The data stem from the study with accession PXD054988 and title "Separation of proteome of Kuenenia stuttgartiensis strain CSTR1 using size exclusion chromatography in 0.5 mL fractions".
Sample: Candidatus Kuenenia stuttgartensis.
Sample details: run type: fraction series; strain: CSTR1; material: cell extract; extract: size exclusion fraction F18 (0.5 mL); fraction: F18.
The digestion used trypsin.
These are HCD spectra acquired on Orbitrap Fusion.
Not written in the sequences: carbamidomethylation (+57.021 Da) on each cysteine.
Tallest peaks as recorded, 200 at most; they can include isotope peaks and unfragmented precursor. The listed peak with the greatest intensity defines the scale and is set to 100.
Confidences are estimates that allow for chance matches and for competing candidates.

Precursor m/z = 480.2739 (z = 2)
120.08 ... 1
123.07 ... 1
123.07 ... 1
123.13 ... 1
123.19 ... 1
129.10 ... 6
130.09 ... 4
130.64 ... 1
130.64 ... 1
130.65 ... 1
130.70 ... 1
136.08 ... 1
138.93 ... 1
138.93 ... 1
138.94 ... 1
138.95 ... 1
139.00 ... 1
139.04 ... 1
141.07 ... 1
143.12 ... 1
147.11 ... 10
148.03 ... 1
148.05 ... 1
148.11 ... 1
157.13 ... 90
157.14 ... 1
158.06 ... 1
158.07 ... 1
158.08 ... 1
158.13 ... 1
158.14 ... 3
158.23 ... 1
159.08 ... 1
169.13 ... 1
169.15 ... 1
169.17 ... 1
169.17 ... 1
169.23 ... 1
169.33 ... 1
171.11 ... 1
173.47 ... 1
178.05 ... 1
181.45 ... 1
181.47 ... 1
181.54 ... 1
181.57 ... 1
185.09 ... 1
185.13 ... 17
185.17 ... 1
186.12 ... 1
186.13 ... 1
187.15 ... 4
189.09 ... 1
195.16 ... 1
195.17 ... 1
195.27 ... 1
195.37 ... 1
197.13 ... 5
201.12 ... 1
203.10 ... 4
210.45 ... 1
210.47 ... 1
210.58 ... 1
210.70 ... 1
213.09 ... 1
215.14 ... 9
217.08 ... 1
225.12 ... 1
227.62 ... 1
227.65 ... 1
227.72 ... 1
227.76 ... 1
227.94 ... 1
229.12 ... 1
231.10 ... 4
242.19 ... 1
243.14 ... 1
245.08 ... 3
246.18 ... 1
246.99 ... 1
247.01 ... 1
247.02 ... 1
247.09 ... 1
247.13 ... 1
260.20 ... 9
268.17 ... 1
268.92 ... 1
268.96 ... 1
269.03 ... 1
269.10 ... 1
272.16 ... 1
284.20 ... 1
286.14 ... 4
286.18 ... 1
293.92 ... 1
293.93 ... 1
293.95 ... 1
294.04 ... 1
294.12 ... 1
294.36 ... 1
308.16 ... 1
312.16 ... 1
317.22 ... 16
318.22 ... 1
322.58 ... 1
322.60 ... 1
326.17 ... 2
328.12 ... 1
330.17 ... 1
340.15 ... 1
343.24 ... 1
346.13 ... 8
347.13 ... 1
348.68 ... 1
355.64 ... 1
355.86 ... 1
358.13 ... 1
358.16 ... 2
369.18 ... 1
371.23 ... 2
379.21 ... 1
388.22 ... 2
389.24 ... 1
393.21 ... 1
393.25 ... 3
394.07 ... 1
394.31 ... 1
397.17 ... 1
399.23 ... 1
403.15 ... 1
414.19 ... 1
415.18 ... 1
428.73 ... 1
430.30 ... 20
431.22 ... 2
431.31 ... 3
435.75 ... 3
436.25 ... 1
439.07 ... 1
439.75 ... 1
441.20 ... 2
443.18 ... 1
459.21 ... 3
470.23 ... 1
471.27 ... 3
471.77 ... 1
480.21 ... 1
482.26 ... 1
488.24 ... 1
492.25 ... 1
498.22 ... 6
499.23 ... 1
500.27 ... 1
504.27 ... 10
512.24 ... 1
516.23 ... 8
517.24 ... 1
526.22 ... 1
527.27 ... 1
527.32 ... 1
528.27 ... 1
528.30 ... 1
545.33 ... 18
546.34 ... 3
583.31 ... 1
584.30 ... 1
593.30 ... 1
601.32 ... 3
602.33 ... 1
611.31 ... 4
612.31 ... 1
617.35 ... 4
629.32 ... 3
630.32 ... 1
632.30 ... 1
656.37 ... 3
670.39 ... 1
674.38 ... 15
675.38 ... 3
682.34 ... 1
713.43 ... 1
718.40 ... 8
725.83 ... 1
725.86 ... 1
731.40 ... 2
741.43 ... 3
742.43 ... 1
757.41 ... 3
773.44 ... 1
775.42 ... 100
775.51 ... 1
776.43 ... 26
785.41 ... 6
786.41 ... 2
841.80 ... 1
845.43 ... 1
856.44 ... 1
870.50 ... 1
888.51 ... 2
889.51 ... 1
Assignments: 129.10 is y_1-H2O+ | 130.09 is y_1-NH3+ | 143.12 is internal LG-CO | 147.11 is y_1+ | 157.13 is a_2+ | 171.11 is internal LG | 185.13 is b_2+ | 186.13 is b_2+ 13C | 187.15 is internal IT-CO | 197.13 is internal IT-H2O | 201.12 is internal DL-CO | 203.10 is internal TE-CO | 213.09 is internal TE-H2O | 215.14 is internal IT | 217.08 is internal ED-CO | 229.12 is internal DL | 231.10 is internal TE | 242.19 is y_2-H2O+ | 245.08 is internal ED | 260.20 is y_2+ | 268.17 is b_3-H2O+ | 284.20 is internal LGL | 286.14 is internal DLG | 286.18 is b_3+ | 317.22 is y_3+ | 318.22 is y_3+ 13C | 328.12 is internal TED-H2O | 340.15 is internal EDL-H2O | 346.13 is internal TED | 347.13 is internal TED 13C | 358.16 is internal EDL | 379.21 is y_7-H2O++ | 388.22 is y_7++ | 399.23 is internal DLGL | 415.18 is internal EDLG | 430.30 is y_4+ | 431.31 is y_4+ 13C | 435.75 is y_8-H2O++ | 436.25 is y_8-H2O++ 13C | 459.21 is internal ITED | 471.27 is precursor-H2O++ | 471.77 is precursor-H2O++ 13C | 512.24 is b_5-H2O+ | 527.32 is y_5-H2O+ | 528.30 is y_5-NH3+ | 545.33 is y_5+ | 546.34 is y_5+ 13C | 656.37 is y_6-H2O+ | 674.38 is y_6+ | 675.38 is y_6+ 13C | 682.34 is b_7-H2O+ | 757.41 is y_7-H2O+ | 775.42 is y_7+ | 776.43 is y_7+ 13C | 870.50 is y_8-H2O+ | 888.51 is y_8+ | 889.51 is y_8+ 13C
Leading candidate: AITEDLGLK (99%)
Elemental formula: C42H74N10O15
Calculated mass: 958.5335 Da
Error: -0.3 ppm
Measured neutral mass: 958.533 Da
Probable co-eluting peptide: ELTIDEIK, charge 2, m/z 480.77; its peaks: 243.14 is b_2+ | 389.24 is y_3+ | 504.27 is y_4+ | 617.35 is y_5+ | 718.40 is y_6+